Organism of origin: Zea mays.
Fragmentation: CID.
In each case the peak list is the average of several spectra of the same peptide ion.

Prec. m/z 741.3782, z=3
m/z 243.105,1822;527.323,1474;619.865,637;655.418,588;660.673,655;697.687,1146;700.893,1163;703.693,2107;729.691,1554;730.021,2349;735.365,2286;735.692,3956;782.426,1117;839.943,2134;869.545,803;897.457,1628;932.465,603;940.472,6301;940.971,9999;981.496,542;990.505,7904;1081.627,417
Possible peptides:
- NQVSDN(deam)YYRPDLTKPALAR (confidence 0.99)
Elemental formula: C97H152N28O32
Calculated monoisotopic mass: 2221.1127 Da
Explained intensity: 71%
Bonds covered: 10 of 18
Order taken from the database: N1-Q2, Y8-R9, P10-D11, L12-T13, P15-R19
Marked peaks: 940.971 = y16++, 990.505 = y17++, 735.692 = precursor-NH3+++, 735.365 = precursor-H2O+++, 839.943 = y14++, 243.105 = b2+, 897.457 = y15++, 527.323 = y5+, 700.893 = y12++, 782.426 = y13++, 869.545 = y8+, 660.673 = y17+++, 655.418 = y6+, 981.496 = y17-H2O++, 1081.627 = y10+